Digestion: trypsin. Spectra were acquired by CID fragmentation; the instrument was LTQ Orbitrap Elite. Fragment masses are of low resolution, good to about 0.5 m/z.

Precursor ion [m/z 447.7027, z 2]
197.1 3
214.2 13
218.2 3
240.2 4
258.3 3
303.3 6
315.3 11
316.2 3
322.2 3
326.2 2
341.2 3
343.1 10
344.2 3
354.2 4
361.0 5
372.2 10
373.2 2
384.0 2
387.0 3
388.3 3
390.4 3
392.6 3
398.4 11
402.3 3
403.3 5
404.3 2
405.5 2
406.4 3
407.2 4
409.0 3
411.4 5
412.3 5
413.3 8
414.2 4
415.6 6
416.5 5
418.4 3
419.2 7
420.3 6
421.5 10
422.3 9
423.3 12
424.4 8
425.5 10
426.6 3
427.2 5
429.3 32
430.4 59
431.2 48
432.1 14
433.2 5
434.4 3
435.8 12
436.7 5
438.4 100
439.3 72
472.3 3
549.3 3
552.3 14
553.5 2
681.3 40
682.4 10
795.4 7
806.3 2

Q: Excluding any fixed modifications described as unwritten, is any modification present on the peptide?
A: Yes. To report: oxidation on M6.

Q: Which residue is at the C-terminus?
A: Arginine (R)

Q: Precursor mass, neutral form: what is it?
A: By the relation M = (m/z − 1.00728) × 2, M is 893.391 Da.

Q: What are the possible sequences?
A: VNEETM(ox)R
Confidence in the match: secure

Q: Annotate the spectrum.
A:
- b2-NH3, 197.1
- b2, 214.2
- a3, 315.3
- y2, 322.2
- b3-NH3, 326.2
- b3, 343.1
- y6 2+, 398.4
- y3, 423.3
- p-H2O 2+, 438.4
- b4, 472.3
- y4, 552.3
- y4 isotope, 553.5
- y5, 681.3
- y5 isotope, 682.4
- y6, 795.4

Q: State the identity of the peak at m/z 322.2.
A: Ion y2 is the peak at m/z 322.2: the last 2 residues (MR), charge 1+.

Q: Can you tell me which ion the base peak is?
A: The m/z 438.4 peak is p-H2O 2+, meaning the whole peptide after loss of water.

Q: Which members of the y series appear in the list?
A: y2, y3, y4, y5 and y6.

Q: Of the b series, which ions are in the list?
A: b2, b3 and b4.